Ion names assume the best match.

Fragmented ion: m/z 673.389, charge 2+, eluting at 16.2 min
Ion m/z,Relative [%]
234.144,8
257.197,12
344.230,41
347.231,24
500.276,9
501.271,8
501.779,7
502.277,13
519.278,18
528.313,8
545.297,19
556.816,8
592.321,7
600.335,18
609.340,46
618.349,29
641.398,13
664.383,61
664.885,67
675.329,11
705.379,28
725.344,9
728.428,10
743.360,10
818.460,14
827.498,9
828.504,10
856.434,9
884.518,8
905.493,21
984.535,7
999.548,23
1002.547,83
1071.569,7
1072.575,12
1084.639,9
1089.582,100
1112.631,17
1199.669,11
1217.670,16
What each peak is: 234.144 (y2), 257.197 (b2), 344.230 (b3), 347.231 (y3), 500.276 (b10++), 501.271 (y5-H2O), 501.779 (y10++), 519.278 (y5), 528.313 (b5), 545.297 (y11++), 556.816 (b11++), 600.335 (b12++), 609.340 (y12++), 618.349 (y6), 641.398 (b6), 664.383 (prec-H2O++), 664.885 (prec-H2O++ M+1), 705.379 (y7), 728.428 (b7), 818.460 (y8), 827.498 (b8), 884.518 (b9), 905.493 (y9), 984.535 (y10-H2O), 999.548 (b10), 1002.547 (y10), 1071.569 (y11-H2O), 1084.639 (a11), 1089.582 (y11), 1112.631 (b11), 1199.669 (b12), 1217.670 (y12)
Candidate: KKSPSLSVGDISK - confident
Calculated monoisotopic mass: 1344.7613 Da; Intensity explained: 90%; Backbone bonds with an ion: 12 of 12; Precursor neutral mass: 1344.763 Da; Residues the ladder does not order: none

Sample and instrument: In terms of species, the sample is from Adineta vaga. The sample: material: whole animal soluble protein extract. The peptides come from proteins digested with trypsin. Instrument of acquisition: timsTOF Pro.